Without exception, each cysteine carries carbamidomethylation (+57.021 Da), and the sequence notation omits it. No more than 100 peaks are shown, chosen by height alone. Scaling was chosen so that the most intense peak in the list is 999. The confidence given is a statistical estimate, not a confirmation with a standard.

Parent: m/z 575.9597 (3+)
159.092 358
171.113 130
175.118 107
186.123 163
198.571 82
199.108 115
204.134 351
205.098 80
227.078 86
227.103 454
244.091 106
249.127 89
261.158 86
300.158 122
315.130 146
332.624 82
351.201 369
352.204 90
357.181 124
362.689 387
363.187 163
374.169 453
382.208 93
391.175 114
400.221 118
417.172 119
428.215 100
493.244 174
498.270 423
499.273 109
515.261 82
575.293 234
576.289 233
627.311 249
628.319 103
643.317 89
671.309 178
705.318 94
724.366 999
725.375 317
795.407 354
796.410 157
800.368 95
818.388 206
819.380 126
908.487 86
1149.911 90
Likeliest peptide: AGGEIWGFIAPEFFGK
Certainty: firm
Modified residues: none
Formula: C85H116N18O21
Matched intensity: 79%
Taxon: Cupriavidus metallidurans
Precursor neutral mass: 1724.857 Da
Peak annotations: y2 at 204.13 | y3 at 351.20 | y4 at 498.27 | y5 at 627.31 | y6 at 724.37 | y6++ at 362.69 | y7 at 795.41 | y8 at 908.49 | b4 at 315.13 | b5 at 428.22 | b7 at 671.31 | b8 at 818.39 | y2-H2O at 186.12 | b8-H2O at 800.37 | a5 at 400.22 | a7 at 643.32 | int(PE-CO) at 199.11 | int(GF) at 205.10 | int(PE) at 227.10 | int(GGE) at 244.09 | int(FI) at 261.16 | int(GEI) at 300.16 | int(PEF) at 374.17 | int(WGF) at 391.18 | imm(W) at 159.09 | y3 M+1 at 352.20 | y6++ M+1 at 363.19 | y4 M+1 at 499.27 | y5 M+1 at 628.32 | y6 M+1 at 725.38 | y7 M+1 at 796.41

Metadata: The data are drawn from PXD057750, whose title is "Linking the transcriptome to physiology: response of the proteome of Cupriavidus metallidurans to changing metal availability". Derived from Cupriavidus metallidurans CH34. Sample conditions: medium: Tris-buffered mineral salt medium with sodium gluconate. Cleaved with trypsin. Acquisition details: instrument Orbitrap Exploris 480, fragmentation HCD.